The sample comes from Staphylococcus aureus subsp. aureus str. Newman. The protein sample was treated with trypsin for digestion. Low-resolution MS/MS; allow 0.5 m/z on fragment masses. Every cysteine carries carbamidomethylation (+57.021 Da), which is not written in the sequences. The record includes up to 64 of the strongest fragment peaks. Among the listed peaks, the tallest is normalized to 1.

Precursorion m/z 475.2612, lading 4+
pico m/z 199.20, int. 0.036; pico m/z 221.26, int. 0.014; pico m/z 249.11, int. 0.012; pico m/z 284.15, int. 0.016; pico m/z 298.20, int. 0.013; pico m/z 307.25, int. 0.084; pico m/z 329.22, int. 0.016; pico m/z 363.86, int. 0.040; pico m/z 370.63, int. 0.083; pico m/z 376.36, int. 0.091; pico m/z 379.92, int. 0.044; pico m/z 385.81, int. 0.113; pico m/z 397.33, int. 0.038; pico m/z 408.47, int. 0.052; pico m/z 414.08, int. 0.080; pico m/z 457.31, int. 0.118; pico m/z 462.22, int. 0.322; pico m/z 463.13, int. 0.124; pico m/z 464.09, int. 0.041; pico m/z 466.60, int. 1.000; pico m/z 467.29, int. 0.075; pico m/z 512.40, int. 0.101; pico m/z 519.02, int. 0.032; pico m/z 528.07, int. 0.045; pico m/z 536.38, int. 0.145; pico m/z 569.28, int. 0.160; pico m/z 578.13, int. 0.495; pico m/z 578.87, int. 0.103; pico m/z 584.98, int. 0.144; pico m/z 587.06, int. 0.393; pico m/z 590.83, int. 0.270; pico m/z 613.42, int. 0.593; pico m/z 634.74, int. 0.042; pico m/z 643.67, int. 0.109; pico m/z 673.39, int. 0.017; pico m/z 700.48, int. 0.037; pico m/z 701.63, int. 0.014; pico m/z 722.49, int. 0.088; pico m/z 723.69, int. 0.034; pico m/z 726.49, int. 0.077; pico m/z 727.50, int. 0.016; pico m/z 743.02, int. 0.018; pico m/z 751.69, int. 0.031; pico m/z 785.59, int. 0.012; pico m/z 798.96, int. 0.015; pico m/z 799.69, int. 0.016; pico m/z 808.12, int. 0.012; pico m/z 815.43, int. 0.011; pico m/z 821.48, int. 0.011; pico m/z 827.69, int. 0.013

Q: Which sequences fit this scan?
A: KISKEELDQTLTDLHK
Match confidence: firm

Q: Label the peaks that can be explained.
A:
397.33,y3
199.20,y3²⁺
512.40,y4
613.42,y5
307.25,y5²⁺
726.49,y6
363.86,y6²⁺
590.83,y15³⁺
457.31,b4
587.06,b10²⁺
643.67,b11²⁺
751.69,b13²⁺
569.28,b5-NH3
578.13,b10-H2O²⁺
584.98,b15³⁺ or y15-H2O³⁺
727.50,y6+i

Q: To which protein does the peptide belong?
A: 5-methyltetrahydropteroyltriglutamate--homocysteine methyltransferase (metE, A6QE38), residues 31 to 46.

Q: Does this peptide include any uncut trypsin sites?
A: 2: after K1 and K4.

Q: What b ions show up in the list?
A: b4, b10, b11 and b13.